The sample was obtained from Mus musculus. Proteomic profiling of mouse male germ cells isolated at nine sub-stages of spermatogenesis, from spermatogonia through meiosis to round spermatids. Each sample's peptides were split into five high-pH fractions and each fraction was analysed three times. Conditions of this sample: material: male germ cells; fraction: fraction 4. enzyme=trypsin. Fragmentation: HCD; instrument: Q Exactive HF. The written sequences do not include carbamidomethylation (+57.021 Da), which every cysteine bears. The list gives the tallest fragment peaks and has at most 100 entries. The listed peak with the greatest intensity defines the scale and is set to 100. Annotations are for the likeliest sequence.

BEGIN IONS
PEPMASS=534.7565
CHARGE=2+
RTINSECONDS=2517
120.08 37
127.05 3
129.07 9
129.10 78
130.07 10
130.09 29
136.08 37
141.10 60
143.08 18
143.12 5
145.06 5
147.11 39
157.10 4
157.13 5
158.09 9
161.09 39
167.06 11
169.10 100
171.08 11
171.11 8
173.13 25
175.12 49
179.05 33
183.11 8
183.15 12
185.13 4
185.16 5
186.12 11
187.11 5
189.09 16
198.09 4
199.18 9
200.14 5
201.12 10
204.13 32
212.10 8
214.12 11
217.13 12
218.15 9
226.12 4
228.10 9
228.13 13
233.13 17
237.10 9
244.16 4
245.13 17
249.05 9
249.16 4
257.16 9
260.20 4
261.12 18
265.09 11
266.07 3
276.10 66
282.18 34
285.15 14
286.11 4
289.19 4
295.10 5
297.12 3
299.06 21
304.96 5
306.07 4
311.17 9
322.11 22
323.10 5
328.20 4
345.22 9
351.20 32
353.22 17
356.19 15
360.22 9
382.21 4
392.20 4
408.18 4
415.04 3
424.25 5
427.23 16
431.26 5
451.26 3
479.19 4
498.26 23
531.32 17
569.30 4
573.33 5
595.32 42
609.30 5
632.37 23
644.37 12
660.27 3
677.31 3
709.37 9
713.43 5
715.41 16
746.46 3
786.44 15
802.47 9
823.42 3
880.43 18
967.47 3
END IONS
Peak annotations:
147.11 → y1 +K
204.13 → y2 +G
351.20 → y3 +F
498.26 → y4 +F
595.32 → y5 +P
709.37 → y6 +N
823.42 → y7 +N
880.43 → y8 +G
967.47 → y9 +S
189.09 → b2 +TS
129.10 → y1-H2O
130.09 → y1-NH3
186.12 → y2-H2O
187.11 → y2-NH3
171.08 → b2-H2O
228.10 → b3-H2O
161.09 → a2
286.11 → int. GNN
120.08 → Imm-F
Top hit: TSGNNPFFGK, very high
Modifications: none
Theoretical neutral mass: 1067.5036 Da
Precursor error: -4.8 ppm
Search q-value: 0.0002
Taxon: Mus musculus